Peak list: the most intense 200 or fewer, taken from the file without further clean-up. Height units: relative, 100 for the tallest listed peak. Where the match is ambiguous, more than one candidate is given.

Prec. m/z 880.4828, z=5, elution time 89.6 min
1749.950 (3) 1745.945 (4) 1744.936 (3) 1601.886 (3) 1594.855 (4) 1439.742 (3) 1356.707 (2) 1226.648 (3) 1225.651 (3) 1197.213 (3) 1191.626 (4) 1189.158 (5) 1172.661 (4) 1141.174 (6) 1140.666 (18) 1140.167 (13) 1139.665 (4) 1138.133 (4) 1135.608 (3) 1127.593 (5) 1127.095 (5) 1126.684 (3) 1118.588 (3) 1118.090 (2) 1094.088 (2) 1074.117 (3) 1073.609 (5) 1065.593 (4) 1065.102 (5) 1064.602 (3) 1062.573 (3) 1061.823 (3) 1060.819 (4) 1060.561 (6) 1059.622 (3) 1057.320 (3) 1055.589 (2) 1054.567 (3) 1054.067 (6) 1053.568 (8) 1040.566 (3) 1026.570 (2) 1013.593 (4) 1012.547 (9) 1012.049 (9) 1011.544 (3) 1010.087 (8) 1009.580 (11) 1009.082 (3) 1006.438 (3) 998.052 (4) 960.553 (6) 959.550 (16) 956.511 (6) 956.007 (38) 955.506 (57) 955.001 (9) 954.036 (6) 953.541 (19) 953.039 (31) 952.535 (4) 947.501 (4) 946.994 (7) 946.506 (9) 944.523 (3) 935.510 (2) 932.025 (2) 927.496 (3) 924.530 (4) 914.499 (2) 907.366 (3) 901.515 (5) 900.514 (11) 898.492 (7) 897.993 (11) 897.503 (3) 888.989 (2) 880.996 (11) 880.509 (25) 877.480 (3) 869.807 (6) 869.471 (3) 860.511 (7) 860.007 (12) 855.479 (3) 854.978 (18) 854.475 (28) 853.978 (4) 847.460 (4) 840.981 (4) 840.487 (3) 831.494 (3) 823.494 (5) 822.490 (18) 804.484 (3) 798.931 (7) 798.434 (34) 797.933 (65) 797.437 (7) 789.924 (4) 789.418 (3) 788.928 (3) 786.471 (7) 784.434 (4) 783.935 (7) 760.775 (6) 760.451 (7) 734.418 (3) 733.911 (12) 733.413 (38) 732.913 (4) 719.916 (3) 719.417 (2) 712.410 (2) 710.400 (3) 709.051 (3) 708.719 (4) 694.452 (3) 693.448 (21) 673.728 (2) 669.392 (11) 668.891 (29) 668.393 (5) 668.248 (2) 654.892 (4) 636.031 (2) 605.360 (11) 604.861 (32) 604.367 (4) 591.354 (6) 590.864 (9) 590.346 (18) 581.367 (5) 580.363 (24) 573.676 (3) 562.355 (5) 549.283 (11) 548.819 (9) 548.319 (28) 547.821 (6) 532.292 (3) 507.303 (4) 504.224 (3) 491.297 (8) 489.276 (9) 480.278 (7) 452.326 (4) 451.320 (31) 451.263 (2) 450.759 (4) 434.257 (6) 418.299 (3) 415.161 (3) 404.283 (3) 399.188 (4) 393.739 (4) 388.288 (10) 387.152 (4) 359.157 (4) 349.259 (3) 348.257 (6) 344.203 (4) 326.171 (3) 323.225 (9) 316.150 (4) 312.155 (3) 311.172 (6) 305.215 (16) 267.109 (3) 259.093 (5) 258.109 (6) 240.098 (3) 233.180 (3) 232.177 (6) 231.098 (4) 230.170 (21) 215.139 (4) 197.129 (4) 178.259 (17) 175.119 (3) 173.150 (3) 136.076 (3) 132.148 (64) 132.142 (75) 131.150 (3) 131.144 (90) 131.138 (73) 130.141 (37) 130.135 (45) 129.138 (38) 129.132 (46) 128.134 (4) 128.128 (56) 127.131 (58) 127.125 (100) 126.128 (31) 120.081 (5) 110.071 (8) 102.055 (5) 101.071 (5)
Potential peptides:
#1 [+304.2071]-EN[+0.9840]K[+304.2071]NLQEEISDLTEQLGEGGK[+304.2071]NVHELEK[+304.2071]: 98%
Bond coverage: 25 of 27; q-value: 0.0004; Protein: Myosin-6 (Myh6, Q02566); Taxon: Mus musculus; Order not shown by the fragments: G20-K21, N22-V23
Explained peaks:
  101.071 immonium Q
  102.055 immonium E
  110.071 immonium H
  126.128 tag reporter
  127.125 tag reporter
  127.131 tag reporter
  128.128 tag reporter
  128.134 tag reporter
  129.132 tag reporter
  129.138 tag reporter
  130.135 tag reporter
  130.141 tag reporter
  131.138 tag reporter
  131.144 tag reporter
  131.150 tag reporter
  132.142 tag reporter
  132.148 tag reporter
  197.129 internal-LT-H2O
  215.139 internal-LT
  231.098 internal-TE
  240.098 internal-QE-H2O
  258.109 internal-QE
  259.093 internal-EE
  267.109 internal-HE
  305.215 tag ion
  316.150 internal-ISD
  359.157 internal-TEQ
  387.152 internal-QEE
  434.257 b1+
  451.320 y1+
  452.326 y1+ isotope
  480.278 y5++
  491.297 b3++
  548.319 b4++
  548.819 b4++ isotope
  549.283 b2+
  562.355 y2-H2O+
  573.676 y10+++
  580.363 y2+
  581.367 y2+ isotope
  604.861 b5++
  605.360 b5++ isotope
  668.891 b6++
  669.392 b6++ isotope
  693.448 y3+
  694.452 y3+ isotope
  733.413 b7++
  733.911 b7++ isotope
  734.418 b7++ 2nd isotope
  788.928 b8-H2O++
  789.418 b8-NH3++
  789.924 b8-NH3++ isotope
  797.933 b8++
  798.434 b8++ isotope
  798.931 b8++ 2nd isotope
  804.484 y4-H2O+
  822.490 y4+
  823.494 y4+ isotope
  831.494 y9++
  854.475 b9++
  854.978 b9++ isotope
  855.479 b9++ 2nd isotope
  860.007 y10++
  860.511 y10++ isotope
  888.989 b10-H2O++
  897.993 b10++
  898.492 b10++ isotope
  924.530 y11++
  935.510 y20+++
  944.523 y12-NH3++
  946.506 b11-H2O++
  946.994 b11-NH3++
  947.501 b11-NH3++ isotope
  953.039 y12++
  953.541 y12++ isotope
  954.036 y12++ 2nd isotope
  955.506 b11++
  956.007 b11++ isotope
  956.511 b11++ 2nd isotope
  959.550 y5+
  960.553 y5+ isotope
  1009.580 y13++
  1010.087 y13++ isotope
  1012.049 b12++
  1012.547 b12++ isotope
  1053.568 b13-H2O++
  1054.067 b13-H2O++ isotope
  1054.567 b13-H2O++ 2nd isotope
  1062.573 b13++
  1064.602 y14-H2O++
  1065.102 y14-NH3++
  1073.609 y14++
  1074.117 y14++ isotope
  1118.090 b14-H2O++
  1118.588 b14-H2O++ isotope
  1127.095 b14++
  1127.593 b14++ isotope
  1138.133 y15++
  1172.661 y7+
  1594.855 b8+

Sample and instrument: Sample species: Mus musculus. Protease used: trypsin. Instrument: Orbitrap Fusion Lumos; fragmentation: HCD.